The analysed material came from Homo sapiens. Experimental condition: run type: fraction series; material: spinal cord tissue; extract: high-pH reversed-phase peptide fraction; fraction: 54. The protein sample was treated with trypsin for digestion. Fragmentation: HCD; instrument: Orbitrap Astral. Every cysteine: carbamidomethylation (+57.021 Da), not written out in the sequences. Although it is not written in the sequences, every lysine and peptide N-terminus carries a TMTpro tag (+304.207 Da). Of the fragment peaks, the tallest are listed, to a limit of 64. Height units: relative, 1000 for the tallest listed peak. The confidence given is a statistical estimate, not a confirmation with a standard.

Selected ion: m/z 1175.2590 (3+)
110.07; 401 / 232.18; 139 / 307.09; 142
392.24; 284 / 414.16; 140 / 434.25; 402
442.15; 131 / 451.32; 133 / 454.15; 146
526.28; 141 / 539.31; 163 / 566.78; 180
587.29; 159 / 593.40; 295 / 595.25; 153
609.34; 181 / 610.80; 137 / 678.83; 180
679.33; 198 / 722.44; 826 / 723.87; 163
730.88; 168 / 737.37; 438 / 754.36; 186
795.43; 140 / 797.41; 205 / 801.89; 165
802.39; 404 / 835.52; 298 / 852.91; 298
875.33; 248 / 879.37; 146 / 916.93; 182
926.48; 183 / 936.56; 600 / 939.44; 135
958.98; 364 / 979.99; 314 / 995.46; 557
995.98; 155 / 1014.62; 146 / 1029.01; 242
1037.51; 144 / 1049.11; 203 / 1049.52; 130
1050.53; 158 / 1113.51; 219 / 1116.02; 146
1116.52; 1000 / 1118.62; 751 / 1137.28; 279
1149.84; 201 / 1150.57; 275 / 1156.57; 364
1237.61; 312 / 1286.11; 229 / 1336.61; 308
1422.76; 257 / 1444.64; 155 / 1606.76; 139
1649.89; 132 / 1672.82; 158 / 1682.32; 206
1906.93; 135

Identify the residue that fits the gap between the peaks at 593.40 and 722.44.
The gap amounts to 129.04; the matching residue is glutamate (E) at residue mass 129.04.

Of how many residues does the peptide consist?
It has 25 residues.

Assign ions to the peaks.
451.32: y1 +K, 593.40: y3 +AA, 722.44: y4 +E, 835.52: y5 +I, 936.56: y6 +T, 1422.76: y10, 392.24: b1 +S, 539.31: b2 +F, 1049.52: b6, 1150.57: b7 +T, 1237.61: b8 +S, 737.37: b10++ +HV, 801.89: b11++ +Q[Deamidated], 1116.02: b16++, 678.83: b9-H2O++, 1156.57: b17-H2O++, 1286.11: b19-NH3++, 1336.61: b20-NH3++, 414.16: int. SYY, 110.07: H immonium, 679.33: b9-H2O++ M+1, 1050.53: b6 M+1

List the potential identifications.
SFPSYYTSHVQ[Deamidated]EEQIEVEETIEAAK 0.90 or SFPSYYTSHVQEEQ[Deamidated]IEVEETIEAAK 0.10
Same sequence; the site is what is uncertain.

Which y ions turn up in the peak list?
y1, y3, y4, y5, y6 and y10.

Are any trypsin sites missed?
Count: 0.